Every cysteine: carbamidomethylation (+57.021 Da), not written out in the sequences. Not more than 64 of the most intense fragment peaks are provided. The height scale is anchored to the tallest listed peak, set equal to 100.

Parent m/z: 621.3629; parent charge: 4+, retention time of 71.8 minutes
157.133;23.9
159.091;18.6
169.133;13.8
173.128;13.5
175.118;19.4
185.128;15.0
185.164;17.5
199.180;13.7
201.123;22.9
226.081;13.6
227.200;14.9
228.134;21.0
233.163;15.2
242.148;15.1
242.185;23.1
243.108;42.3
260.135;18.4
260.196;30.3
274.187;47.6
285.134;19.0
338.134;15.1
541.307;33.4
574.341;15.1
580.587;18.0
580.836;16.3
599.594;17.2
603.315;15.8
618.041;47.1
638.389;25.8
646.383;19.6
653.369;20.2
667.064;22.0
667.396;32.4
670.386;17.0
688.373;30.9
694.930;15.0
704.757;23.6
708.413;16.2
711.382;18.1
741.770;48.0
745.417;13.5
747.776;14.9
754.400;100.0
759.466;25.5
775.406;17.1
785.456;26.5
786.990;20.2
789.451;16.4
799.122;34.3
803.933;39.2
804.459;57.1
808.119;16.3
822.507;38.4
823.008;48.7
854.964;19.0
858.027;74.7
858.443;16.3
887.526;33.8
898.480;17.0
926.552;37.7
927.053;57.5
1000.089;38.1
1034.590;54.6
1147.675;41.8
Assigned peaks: y2+ +LK (260.196), y5+ +TRE (646.383), y6+ +L (759.466), y7+ +Q (887.526), y8+ +F (1034.590), y9+ +L (1147.675), y9++ (574.341), y10++ +K (638.389), y11++ +L (694.930), y13++ +AL (786.990), y14++ +A (822.507), y15++ +A (858.027), y16++ +H (926.552), y16+++ (618.041), y17++ +F (1000.089), y17+++ (667.064), y18+++ +L (704.757), y20+++ +NQ (785.456), y21+++ +G (804.459), b3+ +AGN (243.108), y2-H2O+ (242.185), b3-NH3+ (226.081), b15-H2O++ (789.451), AL-CO internal (157.133), AL internal (185.128), QL internal (242.148), FH internal (285.134), y17+++ isotope (667.396), y14++ isotope (823.008), y16++ isotope (927.053)
Likeliest peptide: AGNQLFHAAALLKLFQLTRELK
Estimated confidence: 99%
Mods: none; Mass error: +0.2 ppm; Explained intensity: 55%; Bond coverage: 17 of 21; Protein's organism: Drosophila melanogaster; Neutral mass: 2481.422 Da

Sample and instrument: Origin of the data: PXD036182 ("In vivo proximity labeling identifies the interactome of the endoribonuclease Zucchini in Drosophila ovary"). The sample was taken from Drosophila melanogaster. Recorded for this sample: material: ovary; genotype: transgenic Zucchini-TurboID; treatment: bait: Zucchini-TurboID; extract: streptavidin-enriched biotinylated peptides. Proteolysis: trypsin. The peptide ions were fragmented by HCD; the mass spectrometer was Orbitrap Eclipse.